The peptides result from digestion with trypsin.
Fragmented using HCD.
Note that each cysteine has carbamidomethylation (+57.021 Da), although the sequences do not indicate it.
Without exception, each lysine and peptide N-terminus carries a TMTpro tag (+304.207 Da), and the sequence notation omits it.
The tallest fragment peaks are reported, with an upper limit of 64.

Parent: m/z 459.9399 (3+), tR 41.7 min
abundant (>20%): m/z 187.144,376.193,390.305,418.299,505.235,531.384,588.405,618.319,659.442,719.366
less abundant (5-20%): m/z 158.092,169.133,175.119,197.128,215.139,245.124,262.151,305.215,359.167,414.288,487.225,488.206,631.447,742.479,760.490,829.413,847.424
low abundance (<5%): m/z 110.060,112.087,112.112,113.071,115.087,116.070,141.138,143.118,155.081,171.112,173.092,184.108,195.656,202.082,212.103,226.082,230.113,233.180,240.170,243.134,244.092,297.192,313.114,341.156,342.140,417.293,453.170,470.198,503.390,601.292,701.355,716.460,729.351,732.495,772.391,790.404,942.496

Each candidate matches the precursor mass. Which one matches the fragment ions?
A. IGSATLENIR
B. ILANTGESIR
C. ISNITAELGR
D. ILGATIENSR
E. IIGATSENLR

D; ILGATIENSR.

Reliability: 0.99
Fragment matches: y4 at 505.235 | b1 at 418.299 | b3 at 588.405 | y5 at 618.319 | b4 at 659.442 | y3 at 376.193 | internal-TI-28 at 187.144 | a1 at 390.305 | b2 at 531.384 | y6 at 719.366 | y1 at 175.119 | y4-18 at 487.225 | cleaved tag at 305.215 | y8-18 at 829.413 | b5-18 at 742.479 | b5 at 760.490 | a4 at 631.447 | y8 at 847.424 | y3-17 at 359.167 | y2-17 at 245.124 | y1-17 at 158.092 | internal-TI at 215.139 | y2 at 262.151 | y4-17 at 488.206 | internal-TI-18 at 197.128 | internal-GAT-18 at 212.103 | immonium R-17 at 112.087 | y7-18 at 772.391 | y7 at 790.404 | internal-IE at 243.134 | y9-18 at 942.496 | y6-18 at 701.355 | internal-AT at 173.092 | internal-GAT at 230.113 | internal-EN-18 at 226.082 | internal-AT-18 at 155.081 | internal-EN at 244.092 | a5 at 732.495 | internal-NS at 202.082 | a2 at 503.390 | internal-LG-28 at 143.118 | internal-LG at 171.112 | y5-17 at 601.292